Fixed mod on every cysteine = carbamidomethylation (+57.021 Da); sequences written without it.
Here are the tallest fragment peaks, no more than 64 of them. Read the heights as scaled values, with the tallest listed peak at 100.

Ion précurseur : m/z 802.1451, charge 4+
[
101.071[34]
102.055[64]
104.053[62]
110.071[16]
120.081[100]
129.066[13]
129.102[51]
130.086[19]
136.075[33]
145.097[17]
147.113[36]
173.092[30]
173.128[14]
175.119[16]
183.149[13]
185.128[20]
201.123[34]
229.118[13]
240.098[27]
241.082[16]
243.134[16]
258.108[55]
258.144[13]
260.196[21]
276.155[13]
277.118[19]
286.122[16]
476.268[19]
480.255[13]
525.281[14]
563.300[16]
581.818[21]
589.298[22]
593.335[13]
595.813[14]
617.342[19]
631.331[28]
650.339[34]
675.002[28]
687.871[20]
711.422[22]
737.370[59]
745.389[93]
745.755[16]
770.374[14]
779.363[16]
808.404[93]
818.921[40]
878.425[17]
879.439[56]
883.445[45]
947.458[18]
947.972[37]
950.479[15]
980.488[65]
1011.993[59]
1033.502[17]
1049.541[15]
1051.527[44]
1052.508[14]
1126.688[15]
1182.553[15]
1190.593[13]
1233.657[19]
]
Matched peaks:
- 147.11: y(1)+
- 276.16: y(2)+
- 476.27: y(4)+
- 563.30: y(5)+
- 650.34: y(6)+
- 737.37: y(7)+
- 808.40: y(8)+
- 879.44: y(9)+
- 980.49: y(10)+
- 1051.53: y(11)+
- 1182.55: y(12)+
- 947.97: b(15)++
- 129.10: y(1)-H2O+
- 130.09: y(1)-NH3+
- 258.14: y(2)-H2O+
- 1033.50: y(11)-H2O+
- 243.13: a(2)+
- 145.10: internal AT-CO
- 173.09: internal AT
- 173.13: internal SL-CO
- 185.13: internal AL
- 201.12: internal SL
- 229.12: internal LD
- 240.10: internal EQ-H2O
- 258.11: internal EQ
- 277.12: internal FE
- 101.07: immonium Q
- 102.06: immonium E
- 104.05: immonium M
- 120.08: immonium F
- 136.08: immonium Y
Ranking: {"(+42.01)-DIKEKLCYVALDFEQEMATAASSSSLEK": "good"}
Molecular formula: C138H221N33O50S2
Monoisotopic mass: 3204.5206 Da
Mass error: +9.6 ppm
Bonds covered: 12 of 27
Stretches of unproven order: D1-Q15, S25-L26

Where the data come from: The sample derives from Homo sapiens. Experimental condition: strain: primary erythroid progenitor (CFU-E) cells; material: whole cell lysate; clinical group: healthy donor; treatment: unstimulated, growth factor deprived; method: label-free LC-MS/MS, Q Exactive. Proteins were subjected to digestion with trypsin. Fragmentation | HCD.